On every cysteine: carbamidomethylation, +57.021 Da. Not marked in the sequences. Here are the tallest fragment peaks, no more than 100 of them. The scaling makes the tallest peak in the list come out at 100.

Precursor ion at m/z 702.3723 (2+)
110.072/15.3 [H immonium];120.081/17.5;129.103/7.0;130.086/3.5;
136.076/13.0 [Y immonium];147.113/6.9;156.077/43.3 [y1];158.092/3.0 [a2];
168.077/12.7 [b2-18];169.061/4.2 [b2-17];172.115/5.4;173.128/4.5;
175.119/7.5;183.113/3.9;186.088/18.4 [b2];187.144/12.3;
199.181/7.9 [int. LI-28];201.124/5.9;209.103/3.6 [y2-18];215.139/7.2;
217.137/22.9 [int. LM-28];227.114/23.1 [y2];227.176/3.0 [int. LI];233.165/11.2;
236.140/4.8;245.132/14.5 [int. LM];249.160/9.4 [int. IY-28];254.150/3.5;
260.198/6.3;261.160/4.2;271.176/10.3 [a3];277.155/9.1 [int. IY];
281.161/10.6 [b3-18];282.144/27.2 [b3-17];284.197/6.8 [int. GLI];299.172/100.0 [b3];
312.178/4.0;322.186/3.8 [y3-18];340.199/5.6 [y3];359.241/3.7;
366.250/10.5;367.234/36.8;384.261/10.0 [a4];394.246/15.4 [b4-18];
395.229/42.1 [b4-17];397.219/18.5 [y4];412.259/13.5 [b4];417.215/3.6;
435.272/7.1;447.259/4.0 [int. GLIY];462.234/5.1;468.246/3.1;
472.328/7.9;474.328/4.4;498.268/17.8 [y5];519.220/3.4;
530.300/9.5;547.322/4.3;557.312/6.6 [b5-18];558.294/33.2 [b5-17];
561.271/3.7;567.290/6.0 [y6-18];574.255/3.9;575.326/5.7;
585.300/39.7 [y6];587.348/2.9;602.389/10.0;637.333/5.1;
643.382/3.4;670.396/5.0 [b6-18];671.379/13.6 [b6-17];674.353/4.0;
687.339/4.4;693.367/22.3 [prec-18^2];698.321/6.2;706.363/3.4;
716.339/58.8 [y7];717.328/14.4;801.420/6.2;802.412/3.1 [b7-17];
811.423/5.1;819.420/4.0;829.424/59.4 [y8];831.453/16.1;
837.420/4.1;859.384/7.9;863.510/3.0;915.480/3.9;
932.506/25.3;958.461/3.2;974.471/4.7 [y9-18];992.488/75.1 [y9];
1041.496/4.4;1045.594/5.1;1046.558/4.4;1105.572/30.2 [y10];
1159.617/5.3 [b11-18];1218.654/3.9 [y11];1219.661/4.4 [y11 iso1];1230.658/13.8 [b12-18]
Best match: QGLIYLMSTGLAH
P(correct): 99%
PTMs: none; Molecular formula: C63H102N16O18S; Precursor mass error: +1.5 ppm; Cleavages seen: 11 of 12; From protein: Hydroperoxide isomerase ALOXE3 (ALOXE3, Q9BYJ1)

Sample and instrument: The sample was taken from Homo sapiens. The fragmentation method was HCD.